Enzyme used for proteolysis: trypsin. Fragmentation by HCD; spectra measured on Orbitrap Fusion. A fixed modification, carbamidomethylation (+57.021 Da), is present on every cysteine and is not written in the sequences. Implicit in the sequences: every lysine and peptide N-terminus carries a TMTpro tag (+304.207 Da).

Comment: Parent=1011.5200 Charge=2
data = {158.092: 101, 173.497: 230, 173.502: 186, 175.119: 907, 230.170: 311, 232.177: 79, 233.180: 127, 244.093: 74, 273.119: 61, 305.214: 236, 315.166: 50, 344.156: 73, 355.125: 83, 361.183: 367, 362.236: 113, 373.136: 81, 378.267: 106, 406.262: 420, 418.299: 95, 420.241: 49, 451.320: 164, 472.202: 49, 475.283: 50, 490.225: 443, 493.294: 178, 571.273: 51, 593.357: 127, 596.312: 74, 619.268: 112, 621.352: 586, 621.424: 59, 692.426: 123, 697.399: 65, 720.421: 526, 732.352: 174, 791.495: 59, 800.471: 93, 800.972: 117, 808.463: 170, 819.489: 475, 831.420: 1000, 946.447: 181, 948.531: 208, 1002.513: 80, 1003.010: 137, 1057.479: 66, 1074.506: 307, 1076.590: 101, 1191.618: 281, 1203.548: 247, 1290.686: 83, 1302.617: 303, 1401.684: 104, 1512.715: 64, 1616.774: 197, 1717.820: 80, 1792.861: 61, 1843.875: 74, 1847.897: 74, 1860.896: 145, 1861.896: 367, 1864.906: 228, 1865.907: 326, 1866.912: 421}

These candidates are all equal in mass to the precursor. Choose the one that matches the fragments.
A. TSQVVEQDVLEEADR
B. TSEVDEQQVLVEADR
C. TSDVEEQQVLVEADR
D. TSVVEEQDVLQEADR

TSQVVEQDVLEEADR (A).

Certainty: confident
Peak labels: y1-NH3 = 158.092; y1 = 175.119; QD internal = 244.093; y2-NH3 = 273.119; intact tag = 305.214; SQV internal = 315.166; y3-NH3 = 344.156; EQD-H2O internal = 355.125; y3 = 361.183; EQD internal = 373.136; a1 = 378.267; b1 = 406.262; VEQD internal = 472.202; b2-H2O = 475.283; y4 = 490.225; b2 = 493.294; a3 = 593.357; y5 = 619.268; b3 = 621.352; a4 = 692.426; b4 = 720.421; y6 = 732.352; a5 = 791.495; b5 = 819.489; y7 = 831.420; y8 = 946.447; b6 = 948.531; p-H2O^2+ = 1002.513; p-NH3^2+ = 1003.010; y9-NH3 = 1057.479; y9 = 1074.506; b7 = 1076.590; b8 = 1191.618; y10 = 1203.548; b9 = 1290.686; y11 = 1302.617; y12 = 1401.684; y13-NH3 = 1512.715; y14 = 1616.774